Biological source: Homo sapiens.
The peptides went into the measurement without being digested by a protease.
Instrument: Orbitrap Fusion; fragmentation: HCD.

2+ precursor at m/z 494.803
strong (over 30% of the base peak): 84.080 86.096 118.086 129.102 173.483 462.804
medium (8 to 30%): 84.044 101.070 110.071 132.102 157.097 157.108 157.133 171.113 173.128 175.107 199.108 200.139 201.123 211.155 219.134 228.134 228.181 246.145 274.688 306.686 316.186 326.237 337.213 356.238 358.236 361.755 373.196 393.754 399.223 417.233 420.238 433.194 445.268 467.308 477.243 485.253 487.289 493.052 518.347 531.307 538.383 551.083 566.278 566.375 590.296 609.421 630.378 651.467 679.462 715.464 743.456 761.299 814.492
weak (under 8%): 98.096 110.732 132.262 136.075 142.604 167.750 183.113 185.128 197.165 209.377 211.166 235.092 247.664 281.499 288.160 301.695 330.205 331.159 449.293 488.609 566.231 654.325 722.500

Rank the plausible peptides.
1) RVM[+15.9949]KVLAGV [0.99]

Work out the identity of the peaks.
* 84.080 = immonium K-NH3
* 86.096 = immonium L/I
* 118.086 = y1
* 157.097 = y2-H2O
* 175.107 = y2
* 228.134 = y3-H2O
* 228.181 = a2
* 246.145 = y3
* 306.686 = b5-H2O++
* 462.804 = p-CH4SO++
* 467.308 = b4-CH4SO
* 531.307 = b4
* 566.375 = b5-CH4SO
* 630.378 = b5
* 679.462 = b6-CH4SO
* 715.464 = a6
* 743.456 = b6
* 814.492 = b7